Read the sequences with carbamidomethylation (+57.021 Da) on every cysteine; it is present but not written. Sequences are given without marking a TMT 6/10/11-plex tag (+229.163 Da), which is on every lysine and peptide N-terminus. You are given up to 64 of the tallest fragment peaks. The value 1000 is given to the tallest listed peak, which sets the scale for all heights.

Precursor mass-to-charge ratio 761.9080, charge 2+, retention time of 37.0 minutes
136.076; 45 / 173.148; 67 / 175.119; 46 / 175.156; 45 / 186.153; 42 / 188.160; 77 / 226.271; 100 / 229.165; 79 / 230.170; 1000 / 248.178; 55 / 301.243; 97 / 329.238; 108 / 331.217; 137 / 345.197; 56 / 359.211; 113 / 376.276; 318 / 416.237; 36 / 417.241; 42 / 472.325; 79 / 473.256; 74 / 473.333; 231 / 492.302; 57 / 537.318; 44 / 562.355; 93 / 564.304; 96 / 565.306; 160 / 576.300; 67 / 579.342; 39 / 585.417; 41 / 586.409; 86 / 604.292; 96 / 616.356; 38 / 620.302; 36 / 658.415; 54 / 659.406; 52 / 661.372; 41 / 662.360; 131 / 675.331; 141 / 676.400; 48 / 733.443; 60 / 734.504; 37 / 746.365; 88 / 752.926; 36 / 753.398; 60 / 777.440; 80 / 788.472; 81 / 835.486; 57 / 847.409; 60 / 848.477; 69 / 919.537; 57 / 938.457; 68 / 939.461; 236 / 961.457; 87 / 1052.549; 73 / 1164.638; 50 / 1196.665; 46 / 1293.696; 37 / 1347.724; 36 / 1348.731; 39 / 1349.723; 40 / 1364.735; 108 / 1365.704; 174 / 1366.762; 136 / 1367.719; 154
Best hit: ENMAATNWK 0.99
Modified residues: only the fixed ones
Calculated mass: 1521.8015 Da
Precursor error: -0.1 ppm
Bond coverage: 8 of 8
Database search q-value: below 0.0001
Taxon: Homo sapiens
Measured neutral mass: 1521.801 Da
Residues the ladder does not order: none
Fragment assignments:
* 376.28 = y1
* 562.36 = y2
* 676.40 = y3
* 777.44 = y4
* 848.48 = y5
* 919.54 = y6
* 359.21 = b1
* 473.26 = b2
* 604.29 = b3
* 675.33 = b4
* 746.37 = b5
* 847.41 = b6
* 961.46 = b7
* 416.24 = y5-NH3++
* 331.22 = a1
* 576.30 = a3
* 753.40 = prec-NH3++
* 230.17 = whole tag

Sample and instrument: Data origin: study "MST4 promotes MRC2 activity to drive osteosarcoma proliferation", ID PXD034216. The specimen is from Homo sapiens. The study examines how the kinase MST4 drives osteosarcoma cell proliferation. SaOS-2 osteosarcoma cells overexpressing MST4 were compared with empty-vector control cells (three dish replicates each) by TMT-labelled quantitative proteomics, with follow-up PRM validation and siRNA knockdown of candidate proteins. Conditions of this sample: strain: SaOS-2; material: osteosarcoma cells; tmt mix: MST4 overexpression and empty vector control, three replicates each. Protein digestion was performed with trypsin. The mass spectrometer used was Orbitrap Fusion, with HCD as the fragmentation method.